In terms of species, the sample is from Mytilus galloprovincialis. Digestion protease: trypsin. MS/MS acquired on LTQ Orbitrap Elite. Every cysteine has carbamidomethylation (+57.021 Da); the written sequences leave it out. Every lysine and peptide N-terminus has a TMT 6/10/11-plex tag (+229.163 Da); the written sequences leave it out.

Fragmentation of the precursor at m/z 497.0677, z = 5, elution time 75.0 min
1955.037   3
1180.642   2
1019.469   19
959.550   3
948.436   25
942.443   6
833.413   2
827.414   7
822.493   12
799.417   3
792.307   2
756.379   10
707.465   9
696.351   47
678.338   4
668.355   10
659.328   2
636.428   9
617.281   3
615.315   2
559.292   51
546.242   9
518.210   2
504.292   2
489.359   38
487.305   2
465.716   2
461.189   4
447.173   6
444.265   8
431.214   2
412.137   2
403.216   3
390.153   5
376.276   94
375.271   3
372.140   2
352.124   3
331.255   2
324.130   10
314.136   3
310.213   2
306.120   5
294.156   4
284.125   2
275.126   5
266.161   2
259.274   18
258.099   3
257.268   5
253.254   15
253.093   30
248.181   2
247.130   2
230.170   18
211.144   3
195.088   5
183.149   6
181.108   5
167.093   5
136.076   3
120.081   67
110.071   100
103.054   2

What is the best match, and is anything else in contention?
VDDHHDAPIVGHHDAFLK
Posterior probability: 99%

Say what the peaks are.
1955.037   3 [none]
1180.642   2 [none]
1019.469   19 [b7]
959.550   3 [y6]
948.436   25 [b6]
942.443   6 [none]
833.413   2 [b5]
827.414   7 [none]
822.493   12 [y5]
799.417   3 [none]
792.307   2 [none]
756.379   10 [none]
707.465   9 [y4]
696.351   47 [b4]
678.338   4 [b4-H2O]
668.355   10 [a4]
659.328   2 [none]
636.428   9 [y3]
617.281   3 [none]
615.315   2 [b9(2+)]
559.292   51 [b3]
546.242   9 [none]
518.210   2 [none]
504.292   2 [PIVGH internal]
489.359   38 [y2]
487.305   2 [none]
465.716   2 [b6-H2O(2+)]
461.189   4 [HHDA internal]
447.173   6 [GHHD internal]
444.265   8 [b2]
431.214   2 [VGHH internal]
412.137   2 [none]
403.216   3 [none]
390.153   5 [DHH internal]
376.276   94 [y1]
375.271   3 [none]
372.140   2 [none]
352.124   3 [none]
331.255   2 [none]
324.130   10 [HDA internal]
314.136   3 [none]
310.213   2 [PIV internal]
306.120   5 [none]
294.156   4 [VGH internal]
284.125   2 [DAP internal]
275.126   5 [HH internal]
266.161   2 [none]
259.274   18 [none]
258.099   3 [none]
257.268   5 [none]
253.254   15 [none]
253.093   30 [DH internal]
248.181   2 [none]
247.130   2 [HH-CO internal]
230.170   18 [intact tag]
211.144   3 [PI internal]
195.088   5 [GH internal]
183.149   6 [PI-CO internal]
181.108   5 [none]
167.093   5 [GH-CO internal]
136.076   3 [none]
120.081   67 [F immonium]
110.071   100 [H immonium]
103.054   2 [none]

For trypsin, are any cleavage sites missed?
No missed cleavages.

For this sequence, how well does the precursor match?
m/z calculated: 497.0666. Resulting error: +2.2 ppm.

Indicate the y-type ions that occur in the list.
y1, y2, y3, y4, y5 and y6.